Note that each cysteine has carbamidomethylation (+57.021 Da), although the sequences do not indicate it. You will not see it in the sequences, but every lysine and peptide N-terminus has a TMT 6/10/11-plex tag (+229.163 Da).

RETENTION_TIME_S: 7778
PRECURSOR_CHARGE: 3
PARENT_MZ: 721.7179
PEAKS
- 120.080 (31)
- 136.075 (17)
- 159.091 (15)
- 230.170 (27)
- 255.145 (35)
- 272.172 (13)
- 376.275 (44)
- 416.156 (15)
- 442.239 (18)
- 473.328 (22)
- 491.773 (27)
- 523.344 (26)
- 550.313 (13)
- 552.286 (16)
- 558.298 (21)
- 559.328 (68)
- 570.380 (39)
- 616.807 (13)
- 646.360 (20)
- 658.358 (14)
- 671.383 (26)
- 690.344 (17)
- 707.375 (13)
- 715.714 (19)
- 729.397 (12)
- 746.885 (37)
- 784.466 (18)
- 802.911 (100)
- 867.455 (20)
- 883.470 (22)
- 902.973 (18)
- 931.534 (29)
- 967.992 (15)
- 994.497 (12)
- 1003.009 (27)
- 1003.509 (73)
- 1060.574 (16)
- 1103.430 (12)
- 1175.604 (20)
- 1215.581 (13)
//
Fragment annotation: 272.17 y2 +PR, 558.30 y5 +QAS, 671.38 y6 +I, 784.47 y7 +L, 931.53 y8 +F, 1060.57 y9 +E, 1175.60 y10 +D, 802.91 y13 2+ +SWR, 559.33 b3 +TLD, 646.36 b4 +S, 552.29 b7 2+ +WRD, 616.81 b8 2+ +E, 690.34 b9 2+ +F, 746.89 b10 2+ +L, 867.46 b12 2+ +IQ, 902.97 b13 2+ +A, 255.15 y2-NH3, 1215.58 b8-NH3, 715.71 parent-H2O 3+, 120.08 immonium F, 159.09 immonium W, 230.17 cleaved tag
Proposed peptide: TLDSWRDEFLIQASPR
How sure: 0.99
Other contenders: none in contention
PTMs: only the fixed ones | Error: -0.2 ppm | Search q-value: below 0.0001 | Species: Felis catus | Stretches of unproven order: T1-D3, W5-R6, P15-R16

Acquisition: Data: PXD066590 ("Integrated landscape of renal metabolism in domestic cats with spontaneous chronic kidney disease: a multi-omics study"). The origin of the sample is Felis catus. Sample conditions: material: kidney cortex. Peptides were generated by digestion with trypsin. Note that the instrument was Orbitrap Fusion Lumos.